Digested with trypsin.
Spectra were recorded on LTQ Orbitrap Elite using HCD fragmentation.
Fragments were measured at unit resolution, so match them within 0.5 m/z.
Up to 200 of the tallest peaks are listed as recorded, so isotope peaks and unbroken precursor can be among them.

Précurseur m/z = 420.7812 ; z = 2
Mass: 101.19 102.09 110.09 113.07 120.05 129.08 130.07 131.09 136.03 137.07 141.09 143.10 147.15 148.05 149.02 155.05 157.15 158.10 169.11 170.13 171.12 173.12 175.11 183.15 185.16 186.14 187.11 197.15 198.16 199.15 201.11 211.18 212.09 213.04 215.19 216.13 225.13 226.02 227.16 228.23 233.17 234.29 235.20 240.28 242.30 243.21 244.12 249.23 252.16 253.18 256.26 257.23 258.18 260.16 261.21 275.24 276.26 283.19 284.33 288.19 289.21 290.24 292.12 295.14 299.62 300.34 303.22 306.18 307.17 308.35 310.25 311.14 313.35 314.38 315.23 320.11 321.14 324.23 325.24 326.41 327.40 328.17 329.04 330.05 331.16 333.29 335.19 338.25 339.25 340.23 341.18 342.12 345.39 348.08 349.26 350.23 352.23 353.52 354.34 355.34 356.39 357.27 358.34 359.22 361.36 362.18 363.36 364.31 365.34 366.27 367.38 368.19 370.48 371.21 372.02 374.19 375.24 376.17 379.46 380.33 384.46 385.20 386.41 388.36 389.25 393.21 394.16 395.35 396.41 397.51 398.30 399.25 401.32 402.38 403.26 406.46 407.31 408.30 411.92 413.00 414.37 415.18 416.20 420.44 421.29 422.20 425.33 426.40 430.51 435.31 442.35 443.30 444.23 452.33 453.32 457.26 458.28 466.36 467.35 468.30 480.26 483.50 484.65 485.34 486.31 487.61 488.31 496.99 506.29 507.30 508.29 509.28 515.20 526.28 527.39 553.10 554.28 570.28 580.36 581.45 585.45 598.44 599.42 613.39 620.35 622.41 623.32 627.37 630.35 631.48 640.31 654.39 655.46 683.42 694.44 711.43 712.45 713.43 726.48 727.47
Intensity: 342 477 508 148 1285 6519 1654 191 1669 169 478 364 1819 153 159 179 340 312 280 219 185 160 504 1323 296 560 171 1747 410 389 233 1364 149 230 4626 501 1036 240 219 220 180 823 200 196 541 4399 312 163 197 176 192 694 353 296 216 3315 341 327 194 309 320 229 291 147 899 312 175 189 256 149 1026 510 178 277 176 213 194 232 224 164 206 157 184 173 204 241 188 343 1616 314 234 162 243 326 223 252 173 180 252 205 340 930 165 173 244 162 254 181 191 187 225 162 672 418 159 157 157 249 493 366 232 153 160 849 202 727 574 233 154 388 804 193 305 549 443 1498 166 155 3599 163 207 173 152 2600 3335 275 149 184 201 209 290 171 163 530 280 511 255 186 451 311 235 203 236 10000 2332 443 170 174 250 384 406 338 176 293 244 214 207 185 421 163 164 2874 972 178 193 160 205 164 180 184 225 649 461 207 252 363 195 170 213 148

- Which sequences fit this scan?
  ELLPIKK
Confidence: very high

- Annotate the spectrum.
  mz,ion
485.34,y4
129.08,y1-H2O
215.19,a2
243.21,b2
411.92,precursor-H2O 2+
275.24,y2
598.44,y5
486.31,y4 13C
147.15,y1
225.13,b2-H2O
599.42,y5 13C
388.36,y3
102.09,a1
338.25,b3-H2O
435.31,b4-H2O
389.25,y3 13C

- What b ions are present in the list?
  b2.

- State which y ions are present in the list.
  y1, y2, y3, y4 and y5.

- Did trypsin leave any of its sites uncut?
  Missed cleavage count: 1; located after K6.